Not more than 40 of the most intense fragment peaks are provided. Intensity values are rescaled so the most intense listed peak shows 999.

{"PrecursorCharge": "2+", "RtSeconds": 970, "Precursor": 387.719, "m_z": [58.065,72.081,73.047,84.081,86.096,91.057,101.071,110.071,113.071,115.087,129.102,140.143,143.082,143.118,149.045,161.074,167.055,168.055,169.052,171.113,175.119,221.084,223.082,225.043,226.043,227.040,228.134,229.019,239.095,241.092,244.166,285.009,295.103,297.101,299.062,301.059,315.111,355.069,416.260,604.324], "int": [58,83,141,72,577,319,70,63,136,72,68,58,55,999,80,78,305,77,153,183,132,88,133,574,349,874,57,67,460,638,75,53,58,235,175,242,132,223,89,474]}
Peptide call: GLGMQIR
How sure: fairly confident
Not ruled out: none found
Formula: C32H59N11O9S | Calculated mass: 773.4218 Da | Bonds covered: 4 of 6 | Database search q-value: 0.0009 | Observed mass: 773.423 Da | Order taken from the database: G1-L2, Q5-I6
Annotation:
86.096 immonium L/I
101.071 immonium Q
143.118 a2
171.113 b2
175.119 y1
228.134 b3
416.260 y3
604.324 y5

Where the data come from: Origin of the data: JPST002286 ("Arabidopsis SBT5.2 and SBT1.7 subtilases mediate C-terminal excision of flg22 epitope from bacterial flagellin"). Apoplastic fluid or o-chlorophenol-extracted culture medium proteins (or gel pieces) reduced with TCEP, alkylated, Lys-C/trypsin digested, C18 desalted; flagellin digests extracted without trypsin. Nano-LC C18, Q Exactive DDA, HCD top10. Sample conditions: organism: Arabidopsis thaliana; strain: Columbia; material: native 2D gel piece of submerged culture medium; genotype: wild type; medium: B5 liquid medium with 1% sucrose; extract: in-gel Lys-C/trypsin digest; in-gel activity: highest active spot. The protease here was trypsin. MS instrument: Q Exactive | fragmentation: HCD.